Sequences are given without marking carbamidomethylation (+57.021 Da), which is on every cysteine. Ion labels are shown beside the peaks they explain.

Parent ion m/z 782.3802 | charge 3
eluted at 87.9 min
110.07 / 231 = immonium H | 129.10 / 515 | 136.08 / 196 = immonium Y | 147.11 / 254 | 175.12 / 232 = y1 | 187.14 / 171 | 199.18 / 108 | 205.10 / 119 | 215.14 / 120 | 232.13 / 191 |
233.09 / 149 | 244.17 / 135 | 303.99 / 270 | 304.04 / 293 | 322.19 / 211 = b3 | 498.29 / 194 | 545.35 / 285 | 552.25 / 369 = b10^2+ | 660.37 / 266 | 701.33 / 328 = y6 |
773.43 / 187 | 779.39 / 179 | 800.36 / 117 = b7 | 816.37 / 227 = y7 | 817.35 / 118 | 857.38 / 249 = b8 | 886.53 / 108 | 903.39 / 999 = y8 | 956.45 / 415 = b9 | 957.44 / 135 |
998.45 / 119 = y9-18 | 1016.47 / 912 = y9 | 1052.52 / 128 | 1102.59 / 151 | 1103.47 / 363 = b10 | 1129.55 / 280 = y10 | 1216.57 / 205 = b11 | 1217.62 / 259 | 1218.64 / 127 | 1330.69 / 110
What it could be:
1. LAHYGEEGVM[Oxidation]LLLSDSTNSHR (almost certain, 99%)
Modified residues: oxidation on M10
Elemental formula: C99H157N29O35S
Precursor mass error: +3.0 ppm
Share of listed intensity explained: 54%
Backbone bonds with an ion: 11 of 20
Protein match: Ribonuclease J (rnj, A0AAI8MQ03)
Protein positions: 341-361
Protein's organism: Helicobacter cinaedi
Neutral mass: 2344.119 Da
Residues the ladder does not order: L1-H3, Y4-E7, S16-H20

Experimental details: The specimen is from Helicobacter cinaedi CCUG 18818 = ATCC BAA-847. Recorded for this sample: strain: ATCC BAA-847. Proteins were digested with trypsin. Measurements were performed with Q Exactive HF as the instrument.